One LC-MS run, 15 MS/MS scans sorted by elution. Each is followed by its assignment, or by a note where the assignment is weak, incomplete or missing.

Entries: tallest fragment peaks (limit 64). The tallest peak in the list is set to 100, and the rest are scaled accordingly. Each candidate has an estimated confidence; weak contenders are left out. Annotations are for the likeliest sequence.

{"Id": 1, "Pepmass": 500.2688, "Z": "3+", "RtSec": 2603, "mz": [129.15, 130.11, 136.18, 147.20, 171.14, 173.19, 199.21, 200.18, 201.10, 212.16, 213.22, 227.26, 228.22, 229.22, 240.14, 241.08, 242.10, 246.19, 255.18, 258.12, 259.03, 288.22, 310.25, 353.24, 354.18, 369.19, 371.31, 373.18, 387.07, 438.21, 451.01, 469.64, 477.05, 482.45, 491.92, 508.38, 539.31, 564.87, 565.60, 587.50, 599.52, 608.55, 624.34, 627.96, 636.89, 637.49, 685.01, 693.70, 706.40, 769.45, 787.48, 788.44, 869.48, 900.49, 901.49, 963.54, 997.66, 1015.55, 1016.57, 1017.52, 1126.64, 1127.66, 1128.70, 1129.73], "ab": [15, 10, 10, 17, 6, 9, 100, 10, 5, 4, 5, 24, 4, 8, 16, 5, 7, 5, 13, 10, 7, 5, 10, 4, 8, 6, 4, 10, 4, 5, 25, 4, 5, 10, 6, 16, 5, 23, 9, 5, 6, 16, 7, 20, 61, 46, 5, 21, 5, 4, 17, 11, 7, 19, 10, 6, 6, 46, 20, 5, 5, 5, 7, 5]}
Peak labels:
mz,ion
147.20,y_1
310.25,y_2
438.21,y_3
539.31,y_4
1015.55,y_8
508.38,y_8++
1128.70,y_9
564.87,y_9++
608.55,y_10++
636.89,y_11++
693.70,y_12++
227.26,b_2
371.31,b_4
129.15,y_1-H2O
869.48,y_7-NH3
627.96,y_11-H2O++
353.24,b_4-H2O
199.21,a_2
136.18,immonium Y
1016.57,y_8 M+1
1129.73,y_9 M+1
Peptide call: LLGSIEID[Dehydrated]HTQYK, leaning; else LLGSIE[Dehydrated]IDHTQYK, doubtful
The doubt is over which residue is modified.
Protein match: Myosin-4 (MYH4, Q9Y623)
Measured neutral mass: 1497.785 Da

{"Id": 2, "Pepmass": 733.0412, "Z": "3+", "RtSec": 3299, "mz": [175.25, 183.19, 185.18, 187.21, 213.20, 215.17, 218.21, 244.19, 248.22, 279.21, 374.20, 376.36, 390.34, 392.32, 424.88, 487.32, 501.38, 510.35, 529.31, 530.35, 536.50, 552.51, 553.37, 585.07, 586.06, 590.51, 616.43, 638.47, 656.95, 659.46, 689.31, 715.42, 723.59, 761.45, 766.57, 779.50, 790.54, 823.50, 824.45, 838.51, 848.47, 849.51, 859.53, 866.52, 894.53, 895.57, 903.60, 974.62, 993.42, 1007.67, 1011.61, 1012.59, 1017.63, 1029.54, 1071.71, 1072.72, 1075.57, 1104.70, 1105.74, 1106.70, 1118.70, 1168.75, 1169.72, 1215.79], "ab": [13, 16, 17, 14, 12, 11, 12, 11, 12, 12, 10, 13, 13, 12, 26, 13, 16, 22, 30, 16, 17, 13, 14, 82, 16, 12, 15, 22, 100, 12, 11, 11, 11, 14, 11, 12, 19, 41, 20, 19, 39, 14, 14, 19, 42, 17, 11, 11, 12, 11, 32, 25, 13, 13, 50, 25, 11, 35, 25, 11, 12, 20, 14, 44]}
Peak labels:
mz,ion
218.21,y_2
659.46,y_6
859.53,y_8
974.62,y_9
1071.71,y_10
536.50,y_10++
1168.75,y_11
585.07,y_11++
903.60,y_16++
279.21,b_2
392.32,b_3
529.31,b_4
616.43,b_5
779.50,b_6
390.34,b_6++
866.52,b_7
1029.54,b_8
894.53,y_16-H2O++
848.47,b_7-H2O
1011.61,b_8-H2O
838.51,a_7
849.51,b_7-H2O M+1
1012.59,b_8-H2O M+1
1072.72,y_10 M+1
1169.72,y_11 M+1
Peptide call: [Formyl]-HILHSYSYPPDSINVDLAK, fairly confident
Theoretical neutral mass: 2196.0851 Da
Protein match: Nebulin (NEB, P20929)
Measured neutral mass: 2196.102 Da
Order taken from the database: H1-I2, S12-I13, N14-L17, A18-K19

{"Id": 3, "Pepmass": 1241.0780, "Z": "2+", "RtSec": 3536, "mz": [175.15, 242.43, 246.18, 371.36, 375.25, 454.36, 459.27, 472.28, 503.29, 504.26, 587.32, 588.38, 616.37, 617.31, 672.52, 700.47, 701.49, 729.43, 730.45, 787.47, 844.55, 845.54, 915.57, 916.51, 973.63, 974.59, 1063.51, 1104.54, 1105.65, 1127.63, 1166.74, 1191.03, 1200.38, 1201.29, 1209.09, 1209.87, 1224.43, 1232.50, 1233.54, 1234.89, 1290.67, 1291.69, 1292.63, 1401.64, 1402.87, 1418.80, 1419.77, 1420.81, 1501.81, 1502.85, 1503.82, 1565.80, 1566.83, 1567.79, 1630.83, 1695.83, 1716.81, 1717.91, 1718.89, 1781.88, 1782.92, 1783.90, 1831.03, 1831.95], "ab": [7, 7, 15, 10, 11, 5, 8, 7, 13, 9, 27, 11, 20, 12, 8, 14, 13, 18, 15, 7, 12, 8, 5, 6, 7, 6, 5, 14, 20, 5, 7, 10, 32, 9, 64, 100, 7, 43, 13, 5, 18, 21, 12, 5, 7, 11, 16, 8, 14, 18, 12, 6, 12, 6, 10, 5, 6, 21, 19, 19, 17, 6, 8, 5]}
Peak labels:
mz,ion
175.15,y_1
246.18,y_2
375.25,y_3
503.29,y_4
616.37,y_5
729.43,y_6
844.55,y_7
973.63,y_8
1104.54,y_9
1290.67,y_11
1418.80,y_12
1565.80,y_13
1781.88,y_15
371.36,b_3
472.28,b_4
587.32,b_5
700.47,b_6
787.47,b_7
916.51,b_8
1063.51,b_9
1401.64,y_12-NH3
454.36,b_4-H2O
672.52,a_6
1232.50,prec-H2O++
588.38,b_5 M+1
1782.92,y_15 M+1
Peptide call: KLETDISQ[Deamidated]M[Oxidation]QGEMEDILQEAR, leaning; else KLETDISQM[Oxidation]Q[Deamidated]GEMEDILQEAR, doubtful
The doubt is over which residue is modified.
Protein match: Myosin-2 (MYH2, Q9UKX2)
Measured neutral mass: 2480.141 Da

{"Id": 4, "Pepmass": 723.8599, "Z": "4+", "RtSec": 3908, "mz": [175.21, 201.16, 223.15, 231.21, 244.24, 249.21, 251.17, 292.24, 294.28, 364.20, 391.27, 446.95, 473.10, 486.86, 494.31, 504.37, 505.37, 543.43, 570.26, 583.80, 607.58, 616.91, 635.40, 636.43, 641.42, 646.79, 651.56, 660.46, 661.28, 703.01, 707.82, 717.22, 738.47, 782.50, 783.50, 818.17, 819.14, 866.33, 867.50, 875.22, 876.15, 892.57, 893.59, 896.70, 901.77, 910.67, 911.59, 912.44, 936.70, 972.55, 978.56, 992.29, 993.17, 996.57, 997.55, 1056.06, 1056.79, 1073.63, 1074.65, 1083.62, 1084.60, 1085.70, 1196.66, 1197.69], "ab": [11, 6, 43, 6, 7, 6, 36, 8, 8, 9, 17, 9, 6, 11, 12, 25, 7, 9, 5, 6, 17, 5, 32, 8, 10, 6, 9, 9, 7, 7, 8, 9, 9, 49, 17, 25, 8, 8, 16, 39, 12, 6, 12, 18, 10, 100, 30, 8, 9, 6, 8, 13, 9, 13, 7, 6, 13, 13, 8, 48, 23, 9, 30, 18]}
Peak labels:
mz,ion
175.21,y_1
391.27,y_3
504.37,y_4
635.40,y_5
782.50,y_6
1073.63,y_8
570.26,b_4
641.42,b_5
738.47,b_6
972.55,b_8
486.86,b_8++
543.43,b_9++
616.91,b_10++
660.46,b_11++
717.22,b_12++
875.22,b_15++
607.58,b_16+++
992.29,b_17++
1056.06,b_18++
892.57,y_7-H2O
893.59,y_7-NH3
901.77,b_16-H2O++
818.17,b_14++ or y_21+++
910.67,b_16++ or y_7
505.37,y_4 M+1
636.43,y_5 M+1
783.50,y_6 M+1
1074.65,y_8 M+1
Peptide call: K[Formyl]RQEAPPHIFSISDNAYQFMLTDR, tentative; else [Formyl]-KRQEAPPHIFSISDNAYQFMLTDR, doubtful
The doubt is over which residue is modified.
Measured neutral mass: 2891.410 Da

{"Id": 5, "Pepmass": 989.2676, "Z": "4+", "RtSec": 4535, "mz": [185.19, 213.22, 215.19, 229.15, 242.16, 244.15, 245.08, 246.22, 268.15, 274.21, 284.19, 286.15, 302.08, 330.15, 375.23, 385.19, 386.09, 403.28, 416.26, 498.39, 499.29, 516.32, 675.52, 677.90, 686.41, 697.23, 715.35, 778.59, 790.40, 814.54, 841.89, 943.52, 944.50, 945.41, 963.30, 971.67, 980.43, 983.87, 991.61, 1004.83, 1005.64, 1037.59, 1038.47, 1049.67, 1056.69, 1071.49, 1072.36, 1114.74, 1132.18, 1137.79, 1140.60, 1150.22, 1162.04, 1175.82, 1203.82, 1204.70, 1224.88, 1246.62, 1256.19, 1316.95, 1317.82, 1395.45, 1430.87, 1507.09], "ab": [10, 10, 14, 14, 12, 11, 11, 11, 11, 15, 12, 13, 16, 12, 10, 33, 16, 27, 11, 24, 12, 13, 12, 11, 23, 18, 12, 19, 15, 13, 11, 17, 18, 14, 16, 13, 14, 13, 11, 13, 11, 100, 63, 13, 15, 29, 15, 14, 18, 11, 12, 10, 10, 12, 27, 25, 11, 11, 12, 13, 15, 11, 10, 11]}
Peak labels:
mz,ion
246.22,y_2
686.41,y_7
814.54,y_8
943.52,y_9
1056.69,y_10
1203.82,y_11
1316.95,y_12
980.43,y_18++
1004.83,y_28+++
302.08,b_2
403.28,b_3
516.32,b_4
229.15,y_2-NH3
330.15,y_3-NH3
284.19,b_2-H2O
385.19,b_3-H2O
274.21,a_2
375.23,a_3
1204.70,y_11 M+1
Peptide call: DWTLVETPPGEEQAKQNANSQLSILFIEKPQGGTVK picked at isotope +1, leaning; else DWTLVETPPGEEQAKQNAN[Deamidated]SQLSILFIEKPQGGTVK, doubtful
Either deamidation, or the instrument picked a heavier isotope.
Measured neutral mass: 3953.041 Da (M+1 peak)

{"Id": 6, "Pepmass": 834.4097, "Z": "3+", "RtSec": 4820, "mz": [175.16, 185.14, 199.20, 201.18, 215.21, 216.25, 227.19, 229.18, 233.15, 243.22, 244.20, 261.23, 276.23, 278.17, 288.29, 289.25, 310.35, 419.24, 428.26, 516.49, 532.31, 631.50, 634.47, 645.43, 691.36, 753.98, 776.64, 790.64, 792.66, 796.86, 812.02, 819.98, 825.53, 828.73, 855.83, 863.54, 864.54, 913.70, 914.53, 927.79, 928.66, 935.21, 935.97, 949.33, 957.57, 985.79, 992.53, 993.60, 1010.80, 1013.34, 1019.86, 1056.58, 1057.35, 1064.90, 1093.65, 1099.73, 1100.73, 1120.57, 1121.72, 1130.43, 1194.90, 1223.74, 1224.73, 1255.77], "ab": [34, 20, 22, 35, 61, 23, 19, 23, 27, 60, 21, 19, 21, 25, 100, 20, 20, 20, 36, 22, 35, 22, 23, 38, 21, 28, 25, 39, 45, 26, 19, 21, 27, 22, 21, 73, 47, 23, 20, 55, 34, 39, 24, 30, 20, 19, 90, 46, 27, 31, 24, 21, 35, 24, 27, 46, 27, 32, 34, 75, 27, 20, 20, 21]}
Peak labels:
mz,ion
175.16,y_1
419.24,y_3
532.31,y_4
645.43,y_5
792.66,y_6
863.54,y_7
992.53,y_8
1120.57,y_9
634.47,y_10++
949.33,y_15++
1013.34,y_16++
1056.58,y_17++
1130.43,y_18++
753.98,y_18+++
1194.90,y_19++
796.86,y_19+++
243.22,b_2
691.36,b_11++
819.98,b_13++
855.83,b_14++
985.79,b_16++
776.64,b_19+++
215.21,a_2
828.73,prec-H2O+++
864.54,y_7 M+1
993.60,y_8 M+1
Peptide call: IEFSKEQQDEFKEAFLLFD[Dehydrated]R, fairly confident
Theoretical neutral mass: 2500.2274 Da
Protein match: Myosin light chain 1/3, skeletal muscle isoform (MYL1, P05976)
Measured neutral mass: 2500.207 Da
Order taken from the database: E6-E10, F18-D19

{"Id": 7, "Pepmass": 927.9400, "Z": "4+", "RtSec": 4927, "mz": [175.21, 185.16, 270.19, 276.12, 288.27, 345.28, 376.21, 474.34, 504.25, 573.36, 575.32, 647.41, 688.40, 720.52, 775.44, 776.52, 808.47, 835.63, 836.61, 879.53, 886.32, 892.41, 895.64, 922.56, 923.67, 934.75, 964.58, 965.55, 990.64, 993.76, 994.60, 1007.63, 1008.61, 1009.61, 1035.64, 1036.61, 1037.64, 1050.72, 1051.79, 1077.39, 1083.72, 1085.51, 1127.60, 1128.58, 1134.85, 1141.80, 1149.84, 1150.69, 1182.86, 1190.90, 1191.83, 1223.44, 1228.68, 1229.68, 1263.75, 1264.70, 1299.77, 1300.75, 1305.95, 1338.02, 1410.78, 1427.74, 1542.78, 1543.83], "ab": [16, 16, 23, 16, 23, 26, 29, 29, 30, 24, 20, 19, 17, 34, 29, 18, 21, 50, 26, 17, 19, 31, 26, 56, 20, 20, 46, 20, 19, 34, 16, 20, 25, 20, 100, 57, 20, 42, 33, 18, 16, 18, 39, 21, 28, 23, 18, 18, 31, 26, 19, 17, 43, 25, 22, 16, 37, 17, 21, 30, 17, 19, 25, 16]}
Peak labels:
mz,ion
175.21,y_1
288.27,y_2
345.28,y_3
474.34,y_4
573.36,y_5
720.52,y_6
835.63,y_7
964.58,y_8
1127.60,y_9
1228.68,y_10
1299.77,y_11
1427.74,y_12
1542.78,y_13
993.76,y_17++
1050.72,y_18++
1338.02,y_23++
892.41,y_23+++
647.41,b_5
775.44,b_6
922.56,b_7
1035.64,b_8
1263.75,b_10
1410.78,b_11
1141.80,b_19++
270.19,y_2-H2O
1007.63,a_8
776.52,b_6 M+1
836.61,y_7 M+1
923.67,b_7 M+1
965.55,y_8 M+1
1036.61,b_8 M+1
1128.58,y_9 M+1
1229.68,y_10 M+1
1264.70,b_10 M+1
1300.75,y_11 M+1
1543.83,y_13 M+1
Peptide call: KIEFEQFLPMM[Oxidation]QAISN[Deamidated]NKDQATYEDFVEGLR, doubtful; else KIEFEQFLPMM[Oxidation]Q[Deamidated]AISNNKDQATYEDFVEGLR, doubtful; else KIEFEQFLPMM[Oxidation]QAISNN[Deamidated]KDQATYEDFVEGLR, doubtful; else KIEFEQFLPMM[Oxidation]QAISNNKDQ[Deamidated]ATYEDFVEGLR, doubtful
The doubt is over which residue is modified.
Protein match: Myosin light chain 1/3, skeletal muscle isoform (MYL1, P05976)
Measured neutral mass: 3707.731 Da

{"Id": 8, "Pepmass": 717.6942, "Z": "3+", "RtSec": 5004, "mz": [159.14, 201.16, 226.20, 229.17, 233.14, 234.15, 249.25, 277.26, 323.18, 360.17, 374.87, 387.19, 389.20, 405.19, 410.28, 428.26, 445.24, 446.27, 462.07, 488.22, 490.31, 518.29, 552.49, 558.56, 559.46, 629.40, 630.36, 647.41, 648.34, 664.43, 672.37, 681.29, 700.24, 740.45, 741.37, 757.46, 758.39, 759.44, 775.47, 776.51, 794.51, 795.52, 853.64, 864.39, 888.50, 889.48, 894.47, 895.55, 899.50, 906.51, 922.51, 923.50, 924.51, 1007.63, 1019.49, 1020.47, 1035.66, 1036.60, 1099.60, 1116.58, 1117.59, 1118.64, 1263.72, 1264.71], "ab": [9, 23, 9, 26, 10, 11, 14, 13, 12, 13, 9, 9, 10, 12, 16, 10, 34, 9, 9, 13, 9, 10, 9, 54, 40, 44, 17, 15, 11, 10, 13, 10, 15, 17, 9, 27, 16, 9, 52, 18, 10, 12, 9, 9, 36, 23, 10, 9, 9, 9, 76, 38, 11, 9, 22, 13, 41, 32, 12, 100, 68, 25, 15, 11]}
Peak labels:
mz,ion
445.24,y_4
629.40,y_6
757.46,y_7
888.50,y_8
1019.49,y_9
1116.58,y_10
647.41,b_5
775.47,b_6
922.51,b_7
462.07,b_7++
1035.66,b_8
1263.72,b_10
226.20,y_2-H2O
428.26,y_4-NH3
740.45,y_7-NH3
1099.60,y_10-NH3
1007.63,a_8
518.29,b_4 or b_8++
446.27,y_4 M+1
741.37,y_7-NH3 M+1
776.51,b_6 M+1
889.48,y_8 M+1
923.50,b_7 M+1
1020.47,y_9 M+1
1036.60,b_8 M+1
1117.59,y_10 M+1
1264.71,b_10 M+1
Peptide call: KIEFEQFLPMMQAISNN[Ammonia-loss]K, tentative; else KIEFEQFLPMMQAISN[Ammonia-loss]NK, doubtful
The doubt is over which residue is modified.
Measured neutral mass: 2150.061 Da

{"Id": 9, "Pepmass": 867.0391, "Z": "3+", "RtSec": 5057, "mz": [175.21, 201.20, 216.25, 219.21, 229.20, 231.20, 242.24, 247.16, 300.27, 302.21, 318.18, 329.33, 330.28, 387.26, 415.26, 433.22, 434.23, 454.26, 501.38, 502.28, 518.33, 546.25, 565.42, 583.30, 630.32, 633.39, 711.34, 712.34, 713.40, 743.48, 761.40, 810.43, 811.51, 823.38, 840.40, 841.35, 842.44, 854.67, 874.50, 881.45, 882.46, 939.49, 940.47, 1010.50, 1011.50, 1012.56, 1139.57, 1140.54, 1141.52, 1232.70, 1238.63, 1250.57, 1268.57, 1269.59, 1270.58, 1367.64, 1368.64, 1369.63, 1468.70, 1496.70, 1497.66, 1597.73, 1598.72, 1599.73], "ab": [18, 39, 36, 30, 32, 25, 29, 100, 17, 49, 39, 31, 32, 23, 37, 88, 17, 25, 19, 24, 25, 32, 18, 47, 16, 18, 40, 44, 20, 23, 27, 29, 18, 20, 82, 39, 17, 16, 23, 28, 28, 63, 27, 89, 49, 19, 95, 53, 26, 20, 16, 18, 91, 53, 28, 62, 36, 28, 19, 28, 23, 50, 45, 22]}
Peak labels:
mz,ion
175.21,y_1
583.30,y_2
712.34,y_3
840.40,y_4
939.49,y_5
1010.50,y_6
1139.57,y_7
1268.57,y_8
1367.64,y_9
1496.70,y_10
1597.73,y_11
247.16,b_2
318.18,b_3
433.22,b_4
546.25,b_5
633.39,b_6
761.40,b_7
874.50,b_8
1232.70,b_11
823.38,y_4-NH3
1250.57,y_8-H2O
854.67,y_12-H2O++
300.27,b_3-H2O
743.48,b_7-H2O
219.21,a_2
518.33,a_5
434.23,b_4 M+1
713.40,y_3 M+1
841.35,y_4 M+1
940.47,y_5 M+1
1011.50,y_6 M+1
1140.54,y_7 M+1
1269.59,y_8 M+1
1368.64,y_9 M+1
1497.66,y_10 M+1
1598.72,y_11 M+1
Peptide call: MDADLSQLQTEVEEAVQEC[Glutathione]R, fairly confident
Theoretical neutral mass: 2598.0884 Da
Protein match: Myosin-7 (MYH7, P12883)
Measured neutral mass: 2598.095 Da
Order taken from the database: M1-D2

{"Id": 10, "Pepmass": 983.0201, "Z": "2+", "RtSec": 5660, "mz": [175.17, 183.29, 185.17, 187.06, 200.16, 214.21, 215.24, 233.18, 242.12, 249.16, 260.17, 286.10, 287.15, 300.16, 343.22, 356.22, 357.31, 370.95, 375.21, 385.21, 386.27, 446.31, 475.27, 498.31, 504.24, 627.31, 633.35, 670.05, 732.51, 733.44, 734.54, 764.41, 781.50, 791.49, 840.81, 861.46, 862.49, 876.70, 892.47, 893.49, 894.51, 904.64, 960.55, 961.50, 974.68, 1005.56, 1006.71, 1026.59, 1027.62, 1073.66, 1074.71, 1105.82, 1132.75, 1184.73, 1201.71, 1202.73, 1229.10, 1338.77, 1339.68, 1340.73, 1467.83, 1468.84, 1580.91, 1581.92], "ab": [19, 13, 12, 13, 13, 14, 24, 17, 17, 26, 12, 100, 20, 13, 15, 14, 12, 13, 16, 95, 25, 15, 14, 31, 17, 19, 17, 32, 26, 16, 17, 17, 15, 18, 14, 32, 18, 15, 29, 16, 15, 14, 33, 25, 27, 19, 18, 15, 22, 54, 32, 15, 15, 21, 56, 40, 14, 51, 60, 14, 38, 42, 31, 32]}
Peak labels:
mz,ion
175.17,y_1
375.21,y_3
504.24,y_4
633.35,y_5
732.51,y_6
861.46,y_7
960.55,y_8
1073.66,y_9
1201.71,y_10
1338.77,y_11
670.05,y_11++
1467.83,y_12
734.54,y_12++
1580.91,y_13
840.81,y_14++
215.24,b_2
286.10,b_3
385.21,b_4
498.31,b_5
627.31,b_6
764.41,b_7
892.47,b_8
1005.56,b_9
1184.73,y_10-NH3
187.06,a_2
386.27,b_4 M+1
733.44,y_6 M+1
862.49,y_7 M+1
893.49,b_8 M+1
961.50,y_8 M+1
1074.71,y_9 M+1
1202.73,y_10 M+1
1468.84,y_12 M+1
1581.92,y_13 M+1
Peptide call: [Formyl]-SVAVLEHQLVEVEETVR, leaning; else S[Formyl]VAVLEHQLVEVEETVR, doubtful
The doubt is over which residue is modified.
Protein match: Tripartite motif-containing protein 72 (TRIM72, Q6ZMU5)
Measured neutral mass: 1964.026 Da

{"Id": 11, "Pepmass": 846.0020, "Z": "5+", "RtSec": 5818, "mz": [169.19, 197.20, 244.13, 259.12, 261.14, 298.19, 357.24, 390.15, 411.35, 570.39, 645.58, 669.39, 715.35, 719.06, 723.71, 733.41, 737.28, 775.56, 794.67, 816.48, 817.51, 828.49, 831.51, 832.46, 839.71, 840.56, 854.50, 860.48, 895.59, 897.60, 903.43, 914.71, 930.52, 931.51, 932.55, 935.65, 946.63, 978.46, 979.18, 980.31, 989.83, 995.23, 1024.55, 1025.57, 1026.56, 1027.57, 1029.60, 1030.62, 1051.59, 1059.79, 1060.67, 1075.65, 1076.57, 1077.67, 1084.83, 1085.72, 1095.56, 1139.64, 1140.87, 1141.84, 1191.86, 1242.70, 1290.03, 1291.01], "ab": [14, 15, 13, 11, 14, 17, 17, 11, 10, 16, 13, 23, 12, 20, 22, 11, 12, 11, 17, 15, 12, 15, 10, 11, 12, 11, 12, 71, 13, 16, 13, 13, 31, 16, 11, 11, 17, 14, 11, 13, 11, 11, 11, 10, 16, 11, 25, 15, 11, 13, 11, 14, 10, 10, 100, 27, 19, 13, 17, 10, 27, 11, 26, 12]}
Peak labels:
mz,ion
570.39,y_4
669.39,y_5
816.48,y_6
930.52,y_7
1029.60,y_8
914.71,y_15++
1084.83,y_18++
723.71,y_18+++
1191.86,y_20++
860.48,y_22+++
357.24,b_3
895.59,b_7
1024.55,b_8
1095.56,b_9
1242.70,b_10
715.35,b_6-NH3
931.51,y_7 M+1
1030.62,y_8 M+1
Peptide call: LNEIDFYEAFM[Oxidation]EEPVTIPDKPNSEEEIVNFVEEHR picked at isotope +1, leaning; else LNEIDFYEAFM[Oxidation]EEPVTIPDKPNSEEEIVN[Deamidated]FVEEHR, doubtful; else LNEIDFYEAFMEEP[Oxidation]VTIPDKPNSEEEIVNFVEEHR picked at isotope +1, doubtful; else LNEIDFYEAFM[Oxidation]EEPVTIPDKPN[Deamidated]SEEEIVNFVEEHR, doubtful
Protein match: Calsequestrin-1 (CASQ1, P31415)
Measured neutral mass: 4224.974 Da (M+1 peak)

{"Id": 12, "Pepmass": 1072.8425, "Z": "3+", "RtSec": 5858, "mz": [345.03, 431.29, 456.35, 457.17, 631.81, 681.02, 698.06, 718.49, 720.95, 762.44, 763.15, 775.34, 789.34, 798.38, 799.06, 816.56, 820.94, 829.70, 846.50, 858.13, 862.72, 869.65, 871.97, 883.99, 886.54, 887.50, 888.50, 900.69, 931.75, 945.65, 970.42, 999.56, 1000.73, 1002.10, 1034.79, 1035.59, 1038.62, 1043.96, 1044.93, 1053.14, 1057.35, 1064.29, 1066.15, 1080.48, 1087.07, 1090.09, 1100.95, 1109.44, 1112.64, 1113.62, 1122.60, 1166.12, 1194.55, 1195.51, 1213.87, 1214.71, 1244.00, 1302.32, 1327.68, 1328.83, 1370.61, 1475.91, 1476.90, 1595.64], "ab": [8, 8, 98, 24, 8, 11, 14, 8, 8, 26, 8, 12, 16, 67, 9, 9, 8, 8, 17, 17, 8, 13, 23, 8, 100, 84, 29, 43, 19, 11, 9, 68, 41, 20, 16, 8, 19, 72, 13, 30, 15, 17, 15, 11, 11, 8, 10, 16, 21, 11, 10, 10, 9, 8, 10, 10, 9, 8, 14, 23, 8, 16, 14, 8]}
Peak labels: nothing assigned
Peptide call: no reliable match
Measured neutral mass: 3215.506 Da

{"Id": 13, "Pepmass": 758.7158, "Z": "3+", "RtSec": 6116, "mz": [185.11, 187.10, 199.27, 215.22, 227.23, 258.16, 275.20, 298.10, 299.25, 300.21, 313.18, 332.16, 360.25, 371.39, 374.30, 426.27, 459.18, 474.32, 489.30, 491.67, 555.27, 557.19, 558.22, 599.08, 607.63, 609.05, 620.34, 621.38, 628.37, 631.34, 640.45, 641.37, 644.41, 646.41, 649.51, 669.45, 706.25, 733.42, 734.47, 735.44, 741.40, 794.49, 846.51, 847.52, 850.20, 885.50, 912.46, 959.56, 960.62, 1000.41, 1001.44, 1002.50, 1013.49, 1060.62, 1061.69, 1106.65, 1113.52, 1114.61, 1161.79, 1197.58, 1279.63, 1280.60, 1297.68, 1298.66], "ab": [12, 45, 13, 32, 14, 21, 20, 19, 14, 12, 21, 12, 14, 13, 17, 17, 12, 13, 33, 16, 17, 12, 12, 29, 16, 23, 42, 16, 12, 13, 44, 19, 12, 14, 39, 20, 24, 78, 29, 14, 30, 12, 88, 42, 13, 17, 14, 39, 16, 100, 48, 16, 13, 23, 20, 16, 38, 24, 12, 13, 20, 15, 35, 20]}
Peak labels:
mz,ion
275.20,y_2
374.30,y_3
489.30,y_4
620.34,y_5
733.42,y_6
846.51,y_7
959.56,y_8
1060.62,y_9
1161.79,y_10
313.18,b_2
426.27,b_3
555.27,b_4
669.45,b_5
885.50,b_7
1000.41,b_8
1113.52,b_9
557.19,b_9++
258.16,y_2-NH3
794.49,y_14-H2O++
1197.58,b_10-NH3
649.51,b_11-H2O++
621.38,y_5 M+1
734.47,y_6 M+1
847.52,y_7 M+1
960.62,y_8 M+1
1001.44,b_8 M+1
1114.61,b_9 M+1
Peptide call: [Formyl]-FHIENTDDLTTLIIMDVQK, leaning
Measured neutral mass: 2273.126 Da

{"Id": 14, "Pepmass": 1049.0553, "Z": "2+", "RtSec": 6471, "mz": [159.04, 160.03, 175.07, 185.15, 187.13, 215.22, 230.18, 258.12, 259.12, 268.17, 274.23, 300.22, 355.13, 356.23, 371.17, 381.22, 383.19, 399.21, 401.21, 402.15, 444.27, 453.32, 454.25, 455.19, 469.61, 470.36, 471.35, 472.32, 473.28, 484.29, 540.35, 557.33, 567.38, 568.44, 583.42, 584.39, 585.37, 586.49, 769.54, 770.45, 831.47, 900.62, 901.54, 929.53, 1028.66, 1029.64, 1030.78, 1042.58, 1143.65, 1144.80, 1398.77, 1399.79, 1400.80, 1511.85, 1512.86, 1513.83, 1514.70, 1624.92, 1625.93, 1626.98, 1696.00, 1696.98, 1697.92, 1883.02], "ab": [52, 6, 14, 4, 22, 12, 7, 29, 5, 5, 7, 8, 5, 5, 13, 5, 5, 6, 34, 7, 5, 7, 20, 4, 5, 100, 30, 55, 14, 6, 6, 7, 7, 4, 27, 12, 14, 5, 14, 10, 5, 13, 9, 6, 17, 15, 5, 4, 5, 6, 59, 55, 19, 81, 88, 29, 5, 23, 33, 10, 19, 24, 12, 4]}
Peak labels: nothing assigned
Peptide call: no confident match
Measured neutral mass: 2096.096 Da

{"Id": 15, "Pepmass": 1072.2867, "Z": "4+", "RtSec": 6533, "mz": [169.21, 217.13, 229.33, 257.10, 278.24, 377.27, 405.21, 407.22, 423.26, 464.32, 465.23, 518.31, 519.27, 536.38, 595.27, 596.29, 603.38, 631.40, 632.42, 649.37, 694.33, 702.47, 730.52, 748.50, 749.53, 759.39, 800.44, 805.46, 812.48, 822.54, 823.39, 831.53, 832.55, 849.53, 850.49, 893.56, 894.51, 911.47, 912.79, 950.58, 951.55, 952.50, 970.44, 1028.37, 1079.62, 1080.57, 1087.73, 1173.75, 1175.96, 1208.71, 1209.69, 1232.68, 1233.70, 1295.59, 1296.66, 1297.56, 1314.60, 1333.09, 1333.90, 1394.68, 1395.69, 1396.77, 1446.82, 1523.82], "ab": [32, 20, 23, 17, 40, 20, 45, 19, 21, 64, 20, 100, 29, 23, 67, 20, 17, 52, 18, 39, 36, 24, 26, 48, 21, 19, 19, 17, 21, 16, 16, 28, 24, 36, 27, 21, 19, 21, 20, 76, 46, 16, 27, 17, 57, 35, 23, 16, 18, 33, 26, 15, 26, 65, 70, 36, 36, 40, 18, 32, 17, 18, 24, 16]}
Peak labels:
mz,ion
278.24,y_2
464.32,y_3
595.27,y_4
694.33,y_5
822.54,y_6
893.56,y_7
950.58,y_8
1079.62,y_9
1208.71,y_10
1295.59,y_11
1394.68,y_12
1523.82,y_13
1314.60,y_23++
423.26,b_4
536.38,b_5
649.37,b_6
748.50,b_7
849.53,b_8
1333.09,b_24++
1446.82,b_26++
805.46,y_6-NH3
405.21,b_4-H2O
518.31,b_5-H2O
631.40,b_6-H2O
730.52,b_7-H2O
831.53,b_8-H2O
465.23,y_3 M+1
519.27,b_5-H2O M+1
596.29,y_4 M+1
632.42,b_6-H2O M+1
749.53,b_7 M+1
951.55,y_8 M+1
1080.57,y_9 M+1
1209.69,y_10 M+1
1395.69,y_12 M+1
Peptide call: EPPVLIVTPLEDQQVFVGDR[Deamidated]VEMAVEVSEEGAQVMWMK, fairly confident; else EPPVLIVTPLEDQQVFVGDRVEMAVEVSEEGAQVMWMK picked at isotope +1, doubtful
Theoretical neutral mass: 4285.0997 Da
Protein match: Myosin-binding protein C, fast-type (MYBPC2, Q14324)
Measured neutral mass: 4285.118 Da
Order taken from the database: E1-V4, P9-V15, F16-A24, M37-K38

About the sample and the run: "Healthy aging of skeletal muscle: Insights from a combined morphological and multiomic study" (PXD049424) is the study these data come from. The sample derives from Homo sapiens. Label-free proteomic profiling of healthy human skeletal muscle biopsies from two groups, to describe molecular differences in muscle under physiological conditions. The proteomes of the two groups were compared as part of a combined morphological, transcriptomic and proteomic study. Conditions of this sample: material: skeletal muscle biopsy; clinical group: healthy (no neuromuscular disorder); extract: whole tissue protein lysate, tryptic digest. Digestion protease: trypsin. For these measurements the instrument was Orbitrap Fusion Lumos and fragmentation was done by HCD. Low-resolution MS/MS; allow 0.5 m/z on fragment masses.